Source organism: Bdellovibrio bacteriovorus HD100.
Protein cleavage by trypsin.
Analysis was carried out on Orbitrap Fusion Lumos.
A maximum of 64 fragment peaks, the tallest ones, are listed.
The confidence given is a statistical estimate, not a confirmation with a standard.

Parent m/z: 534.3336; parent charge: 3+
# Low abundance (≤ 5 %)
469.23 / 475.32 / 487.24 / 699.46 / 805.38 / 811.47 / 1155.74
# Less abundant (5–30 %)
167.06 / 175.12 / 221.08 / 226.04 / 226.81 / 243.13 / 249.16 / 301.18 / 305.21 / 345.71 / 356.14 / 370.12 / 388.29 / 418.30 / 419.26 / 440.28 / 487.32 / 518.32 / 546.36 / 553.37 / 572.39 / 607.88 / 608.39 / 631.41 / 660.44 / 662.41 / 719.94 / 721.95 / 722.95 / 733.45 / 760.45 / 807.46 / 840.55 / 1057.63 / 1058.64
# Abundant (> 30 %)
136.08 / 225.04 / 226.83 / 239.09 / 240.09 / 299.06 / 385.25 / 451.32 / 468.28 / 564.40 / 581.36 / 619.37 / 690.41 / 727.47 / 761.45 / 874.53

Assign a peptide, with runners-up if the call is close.
1. [TMTpro]-LSNAALYLK[TMTpro]	99%

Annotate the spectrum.
761.45 = b5; 451.32 = y1; 564.40 = y2; 619.37 = b3; 690.41 = b4; 136.08 = imm. Y; 727.47 = y3; 874.53 = b6; 418.30 = b1; 305.21 = intact tag; 733.45 = a5; 662.41 = a4; 840.55 = y4; 487.32 = b2-H2O

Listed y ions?
y1, y2, y3 and y4.

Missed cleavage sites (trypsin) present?
No missed sites.